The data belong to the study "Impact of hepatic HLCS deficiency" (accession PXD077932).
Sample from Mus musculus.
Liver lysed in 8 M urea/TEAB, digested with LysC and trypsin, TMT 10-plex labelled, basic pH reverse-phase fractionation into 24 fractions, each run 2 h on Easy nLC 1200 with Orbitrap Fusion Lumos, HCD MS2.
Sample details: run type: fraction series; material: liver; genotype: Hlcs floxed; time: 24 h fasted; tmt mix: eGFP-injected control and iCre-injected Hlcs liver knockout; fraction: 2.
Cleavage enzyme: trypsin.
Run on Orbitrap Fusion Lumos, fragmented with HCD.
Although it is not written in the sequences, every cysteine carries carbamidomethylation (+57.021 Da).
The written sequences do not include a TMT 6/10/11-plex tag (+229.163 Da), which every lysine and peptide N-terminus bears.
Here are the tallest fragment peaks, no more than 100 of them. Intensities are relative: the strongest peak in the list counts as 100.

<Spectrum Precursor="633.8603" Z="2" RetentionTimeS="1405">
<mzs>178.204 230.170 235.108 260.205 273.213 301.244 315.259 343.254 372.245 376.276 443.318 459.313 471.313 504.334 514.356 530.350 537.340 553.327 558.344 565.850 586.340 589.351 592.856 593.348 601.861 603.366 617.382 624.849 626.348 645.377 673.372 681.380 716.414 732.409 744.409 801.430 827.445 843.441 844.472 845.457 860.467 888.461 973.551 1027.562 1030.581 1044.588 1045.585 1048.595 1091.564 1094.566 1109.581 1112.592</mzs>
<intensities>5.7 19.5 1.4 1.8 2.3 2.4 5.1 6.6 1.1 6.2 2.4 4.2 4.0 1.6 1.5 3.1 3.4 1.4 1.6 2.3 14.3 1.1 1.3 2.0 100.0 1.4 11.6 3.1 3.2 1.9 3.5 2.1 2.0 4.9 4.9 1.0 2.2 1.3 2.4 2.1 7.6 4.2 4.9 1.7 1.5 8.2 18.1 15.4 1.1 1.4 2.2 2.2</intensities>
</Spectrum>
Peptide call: LQDSAM(ox)K
Certainty: almost certain, 99%
Modifications: oxidation on M6
Calculated monoisotopic mass: 1265.7055 Da
Explained intensity: 67%
Bonds covered: 6 of 6
Observed mass: 1265.706 Da
Stretches of unproven order: none
Peaks accounted for: whole tag = 230.170 | a1 = 315.259 | b1 = 343.254 | y1 = 376.276 | a2 = 443.318 | y2-CH4SO = 459.313 | b2 = 471.313 | y3-CH4SO = 530.350 | a3 = 558.344 | b3 = 586.340 | precursor-CH4SO++ = 601.861 | y4-CH4SO = 617.382 | precursor-H2O++ = 624.849 | a4 = 645.377 | b4 = 673.372 | y4 = 681.380 | a5 = 716.414 | y5-CH4SO = 732.409 | b5 = 744.409 | b6-CH4SO = 827.445 | y6-CH4SO = 860.467